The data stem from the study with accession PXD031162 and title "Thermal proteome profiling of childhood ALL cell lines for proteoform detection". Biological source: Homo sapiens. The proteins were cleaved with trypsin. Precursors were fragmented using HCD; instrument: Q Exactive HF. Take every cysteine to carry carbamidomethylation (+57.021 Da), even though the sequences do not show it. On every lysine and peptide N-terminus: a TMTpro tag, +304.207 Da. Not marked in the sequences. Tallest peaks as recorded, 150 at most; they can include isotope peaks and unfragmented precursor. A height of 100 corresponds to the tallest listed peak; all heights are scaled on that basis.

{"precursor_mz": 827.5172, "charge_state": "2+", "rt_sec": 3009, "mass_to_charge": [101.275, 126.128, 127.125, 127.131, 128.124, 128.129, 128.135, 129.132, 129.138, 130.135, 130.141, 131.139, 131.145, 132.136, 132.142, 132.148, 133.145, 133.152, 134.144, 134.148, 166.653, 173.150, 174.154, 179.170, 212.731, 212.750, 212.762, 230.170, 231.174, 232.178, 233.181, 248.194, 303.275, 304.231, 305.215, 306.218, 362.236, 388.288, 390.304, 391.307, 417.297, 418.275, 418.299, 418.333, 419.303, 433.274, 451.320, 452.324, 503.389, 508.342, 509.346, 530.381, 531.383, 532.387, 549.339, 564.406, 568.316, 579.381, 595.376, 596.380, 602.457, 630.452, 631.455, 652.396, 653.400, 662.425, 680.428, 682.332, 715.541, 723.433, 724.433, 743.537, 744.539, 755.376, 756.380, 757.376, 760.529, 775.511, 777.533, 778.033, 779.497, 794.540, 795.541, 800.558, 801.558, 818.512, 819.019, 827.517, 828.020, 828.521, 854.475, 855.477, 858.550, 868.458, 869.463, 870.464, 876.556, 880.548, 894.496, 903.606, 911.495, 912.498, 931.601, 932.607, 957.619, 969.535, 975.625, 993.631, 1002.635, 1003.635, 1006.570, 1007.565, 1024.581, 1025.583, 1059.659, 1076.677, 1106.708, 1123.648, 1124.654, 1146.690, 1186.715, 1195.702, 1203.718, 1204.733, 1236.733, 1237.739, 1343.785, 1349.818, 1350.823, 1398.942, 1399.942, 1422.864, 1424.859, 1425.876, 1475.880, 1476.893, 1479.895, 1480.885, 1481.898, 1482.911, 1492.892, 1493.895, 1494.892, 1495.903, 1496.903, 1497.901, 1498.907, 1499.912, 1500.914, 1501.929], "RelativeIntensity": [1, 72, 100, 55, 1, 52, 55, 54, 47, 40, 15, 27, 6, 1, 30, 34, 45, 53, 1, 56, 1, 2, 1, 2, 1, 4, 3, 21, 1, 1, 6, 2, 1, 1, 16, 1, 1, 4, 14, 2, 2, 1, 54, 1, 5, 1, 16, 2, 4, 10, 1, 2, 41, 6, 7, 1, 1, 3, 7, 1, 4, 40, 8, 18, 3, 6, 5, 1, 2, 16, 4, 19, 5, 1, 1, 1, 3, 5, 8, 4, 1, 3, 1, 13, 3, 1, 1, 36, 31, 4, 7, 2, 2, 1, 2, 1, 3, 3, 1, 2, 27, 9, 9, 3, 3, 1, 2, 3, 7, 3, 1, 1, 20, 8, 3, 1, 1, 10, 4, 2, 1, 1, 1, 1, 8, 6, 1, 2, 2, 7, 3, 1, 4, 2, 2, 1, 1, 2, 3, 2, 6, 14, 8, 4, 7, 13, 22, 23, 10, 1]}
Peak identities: 451.320 -> y1, 508.342 -> y2, 595.376 -> y3, 652.396 -> y4, 723.433 -> y5, 854.475 -> y6, 911.495 -> y7, 1024.581 -> y8, 1123.648 -> y9, 1236.733 -> y10, 418.299 -> b1, 531.383 -> b2, 630.452 -> b3, 743.537 -> b4, 800.558 -> b5, 931.601 -> b6, 1002.635 -> b7, 1059.659 -> b8, 1146.690 -> b9, 1203.718 -> b10, 1006.570 -> y8-H2O, 390.304 -> a1, 503.389 -> a2, 602.457 -> a3, 715.541 -> a4, 903.606 -> a6, 818.512 -> prec-H2O++, 827.517 -> prec++, 305.215 -> cleaved tag, 126.128 -> reporter, 127.125 -> reporter, 127.131 -> reporter, 128.124 -> reporter, 128.129 -> reporter, 128.135 -> reporter, 129.132 -> reporter, 129.138 -> reporter, 130.135 -> reporter, 130.141 -> reporter, 131.139 -> reporter, 131.145 -> reporter, 132.136 -> reporter, 132.142 -> reporter, 132.148 -> reporter, 133.145 -> reporter, 133.152 -> reporter, 134.144 -> reporter, 134.148 -> reporter, 306.218 -> cleaved tag M+1, 391.307 -> a1 M+1, 419.303 -> b1 M+1, 452.324 -> y1 M+1, 509.346 -> y2 M+1, 532.387 -> b2 M+1, 596.380 -> y3 M+1, 631.455 -> b3 M+1, 653.400 -> y4 M+1, 724.433 -> y5 M+1, 744.539 -> b4 M+1, 801.558 -> b5 M+1, 819.019 -> prec-H2O++ M+1, 828.020 -> prec++ M+1, 828.521 -> prec++ M+2, 855.477 -> y6 M+1, 912.498 -> y7 M+1, 932.607 -> b6 M+1, 1003.635 -> b7 M+1, 1007.565 -> y8-H2O M+1, 1025.583 -> y8 M+1, 1124.654 -> y9 M+1, 1237.739 -> y10 M+1
Sequences that fit:
* LLVLGMAGSGK, probability 99%
Chemical formula: C62[13C]14H134N14[15N]4O19S; Calculated mass: 1653.0144 Da; Precursor mass error: +3.3 ppm; Intensity explained: 82%; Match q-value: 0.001; Protein's organism: Homo sapiens; Observed mass: 1653.020 Da; Peptide ends: one end was not made by the enzyme; Residues whose order the peaks leave open: none